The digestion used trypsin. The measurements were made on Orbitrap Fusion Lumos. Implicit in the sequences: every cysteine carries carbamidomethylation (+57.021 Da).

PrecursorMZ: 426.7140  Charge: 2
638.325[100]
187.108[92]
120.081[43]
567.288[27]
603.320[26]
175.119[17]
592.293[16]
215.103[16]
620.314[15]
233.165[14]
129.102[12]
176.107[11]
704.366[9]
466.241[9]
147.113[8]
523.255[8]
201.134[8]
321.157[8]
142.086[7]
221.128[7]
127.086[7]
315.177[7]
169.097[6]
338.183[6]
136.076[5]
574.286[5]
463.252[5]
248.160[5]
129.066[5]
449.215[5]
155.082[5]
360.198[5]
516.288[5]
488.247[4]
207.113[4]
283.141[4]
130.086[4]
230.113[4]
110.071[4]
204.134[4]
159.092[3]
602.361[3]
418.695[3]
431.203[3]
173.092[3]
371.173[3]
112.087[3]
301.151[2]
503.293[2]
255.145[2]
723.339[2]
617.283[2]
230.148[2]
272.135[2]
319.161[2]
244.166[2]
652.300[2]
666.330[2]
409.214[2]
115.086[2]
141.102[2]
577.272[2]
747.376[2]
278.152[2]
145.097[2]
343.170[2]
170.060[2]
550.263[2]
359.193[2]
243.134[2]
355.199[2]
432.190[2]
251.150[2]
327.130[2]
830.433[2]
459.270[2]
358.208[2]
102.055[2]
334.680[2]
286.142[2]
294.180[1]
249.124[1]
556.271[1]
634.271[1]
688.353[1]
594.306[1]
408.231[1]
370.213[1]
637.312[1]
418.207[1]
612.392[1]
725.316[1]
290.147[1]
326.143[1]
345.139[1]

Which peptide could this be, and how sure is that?
DVATQYR
Assignment confidence: 99%
Alternative assignments: none

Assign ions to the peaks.
y1 175.119
y2 338.183
y3 466.241
y4 567.288
y5 638.325
b2 215.103
b3 286.142
y2-NH3 321.157
y3-NH3 449.215
y4-NH3 550.263
y5-H2O 620.314
y6-H2O^2 360.198
a2 187.108
precursor-NH3^2 418.207
int AT-CO 145.097
int AT-H2O 155.082
int AT 173.092
int TQ 230.113
int ATQ-H2O 283.141
int ATQ 301.151
Imm-R-NH3 112.087
Imm-Y 136.076

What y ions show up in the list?
y1, y2, y3, y4 and y5.

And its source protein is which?
Uncharacterized protein (g.21583, A0A1B6FPH6, Cuerna arida), residues 348 to 354; the same sequence is also encoded elsewhere (other genes: 1).

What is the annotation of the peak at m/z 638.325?
m/z 638.325: y5, the last 5 residues (ATQYR), charge 1+.